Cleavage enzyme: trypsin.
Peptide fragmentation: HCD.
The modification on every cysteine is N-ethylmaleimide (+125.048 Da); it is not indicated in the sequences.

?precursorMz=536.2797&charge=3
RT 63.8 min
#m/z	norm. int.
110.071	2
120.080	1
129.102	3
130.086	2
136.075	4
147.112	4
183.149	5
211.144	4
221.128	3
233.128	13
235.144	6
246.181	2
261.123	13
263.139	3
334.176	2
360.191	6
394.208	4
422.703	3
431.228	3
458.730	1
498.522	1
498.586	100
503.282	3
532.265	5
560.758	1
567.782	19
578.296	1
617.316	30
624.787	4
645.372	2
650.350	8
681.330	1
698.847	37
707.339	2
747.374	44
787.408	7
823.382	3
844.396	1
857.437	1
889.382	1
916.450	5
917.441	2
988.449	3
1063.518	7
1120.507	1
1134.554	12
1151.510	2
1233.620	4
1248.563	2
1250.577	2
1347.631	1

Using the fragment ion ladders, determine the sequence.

Taking the precursor at m/z 536.2797 with its charge of 3+, we get a neutral mass of 1605.817 Da.

y series, reading in from the C-terminus, initial value water plus a proton (19.018):
y1 147.112: +128.094 = K
y2 246.181: +99.069 = V
y4 503.282: +257.101 = a gap that fits A + W, or E + Q (order open)
y5 650.350: +147.068 = F
y6 787.408: +137.058 = H
y7 916.450: +129.042 = E
y8 1063.518: +147.068 = F
y9 1134.554: +71.036 = A
y10 1233.620: +99.066 = V
Interval from the last y ion to the full peptide (MH+): 373.20 = a stretch of undetermined residues

The steps fix (373.20 Da)VAFEHF(257.101 Da)VK, where a mass stands for residues that they leave open.

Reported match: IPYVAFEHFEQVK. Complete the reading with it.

IPY weighs 373.200, for the gap of 373.20.
EQ weighs 257.101, for the gap of 257.101.
The whole peptide comes to 1605.819 Da, against 1605.817 measured.

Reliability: high, 99%
Explained peaks:
110.071 → imm. H
120.080 → imm. F
129.102 → y1-H2O+
130.086 → y1-NH3+
136.075 → imm. Y
147.112 → y1+
183.149 → a2+
211.144 → b2+
233.128 → PY-CO internal
235.144 → YV-CO internal
246.181 → y2+
261.123 → PY internal
263.139 → YV internal
334.176 → YVA internal
360.191 → PYV internal
394.208 → y6++
431.228 → PYVA internal
458.730 → y7++
498.586 → y12+++
503.282 → y4+
532.265 → y8++
567.782 → y9++
578.296 → PYVAF internal
617.316 → y10++
650.350 → y5+
681.330 → b11++
698.847 → y11++
707.339 → PYVAFE internal
747.374 → y12++
787.408 → y6+
916.450 → y7+
1063.518 → y8+
1134.554 → y9+
1233.620 → y10+